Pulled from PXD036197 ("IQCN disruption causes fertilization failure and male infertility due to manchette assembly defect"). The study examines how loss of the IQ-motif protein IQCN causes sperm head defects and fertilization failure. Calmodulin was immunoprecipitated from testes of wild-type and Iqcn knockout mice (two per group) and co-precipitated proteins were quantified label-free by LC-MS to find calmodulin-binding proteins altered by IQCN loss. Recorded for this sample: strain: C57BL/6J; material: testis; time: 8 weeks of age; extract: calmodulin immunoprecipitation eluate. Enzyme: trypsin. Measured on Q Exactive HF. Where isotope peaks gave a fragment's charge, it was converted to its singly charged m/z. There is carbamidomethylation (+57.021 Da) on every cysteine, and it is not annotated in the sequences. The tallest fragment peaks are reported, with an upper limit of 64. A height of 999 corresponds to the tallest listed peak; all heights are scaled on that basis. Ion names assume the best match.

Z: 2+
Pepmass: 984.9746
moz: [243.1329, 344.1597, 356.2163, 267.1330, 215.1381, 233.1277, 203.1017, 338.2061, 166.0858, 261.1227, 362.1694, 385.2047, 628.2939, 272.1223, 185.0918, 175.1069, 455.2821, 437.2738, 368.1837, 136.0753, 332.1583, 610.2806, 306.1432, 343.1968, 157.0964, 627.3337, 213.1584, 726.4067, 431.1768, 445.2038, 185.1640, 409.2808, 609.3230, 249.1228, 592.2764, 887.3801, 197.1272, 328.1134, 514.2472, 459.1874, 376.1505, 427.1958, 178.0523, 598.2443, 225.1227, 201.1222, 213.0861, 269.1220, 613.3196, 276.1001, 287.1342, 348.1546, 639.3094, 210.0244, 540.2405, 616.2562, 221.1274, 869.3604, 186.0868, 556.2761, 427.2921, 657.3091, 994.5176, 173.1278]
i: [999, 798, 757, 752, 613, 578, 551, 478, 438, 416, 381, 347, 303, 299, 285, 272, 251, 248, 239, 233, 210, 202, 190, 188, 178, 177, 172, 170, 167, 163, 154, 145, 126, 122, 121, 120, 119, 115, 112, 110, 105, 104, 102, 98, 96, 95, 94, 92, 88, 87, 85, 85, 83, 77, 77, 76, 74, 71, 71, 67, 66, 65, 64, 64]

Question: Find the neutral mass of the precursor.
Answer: 1967.935 Da [(m/z − 1.00728) × 2].

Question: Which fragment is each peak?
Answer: 166.0858: y1; 267.1330: y2; 368.1837: y3; 628.2939: y5; 243.1329: b2; 356.2163: b3; 455.2821: b4; 627.3337: b6; 726.4067: b7; 249.1228: y2-H2O; 610.2806: y5-H2O; 225.1227: b2-H2O; 338.2061: b3-H2O; 437.2738: b4-H2O; 609.3230: b6-H2O; 994.5176: b10-H2O; 215.1381: a2; 427.2921: a4; 157.0964: int VG; 173.1278: int TV-CO; 175.1069: int TT-CO; 185.0918: int DP-CO; 185.1640: int LV-CO; 186.0868: int GQ; 201.1222: int TV; 203.1017: int TT; 213.0861: int DP; 213.1584: int LV; 233.1277: int PY-CO; 261.1227: int PY; 269.1220: int GQT-H2O; 272.1223: int VGD; 287.1342: int GQT; 328.1134: int DDP; 344.1597: int PYT-H2O; 362.1694: int PYT; 376.1505: int DPY; 385.2047: int LVGD; 431.1768: int TVDD; 136.0753: Y immonium

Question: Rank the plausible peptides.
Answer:
- EILVGDVGQTVDDPYTTF: 0.99

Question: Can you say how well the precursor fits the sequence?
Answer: Using the theoretical m/z of 984.9755, one obtains an error of -0.9 ppm.

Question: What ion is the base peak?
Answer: Ion b2 is the peak at m/z 243.1329: the first 2 residues (EI), charge 1+.

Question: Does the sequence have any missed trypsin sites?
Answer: None.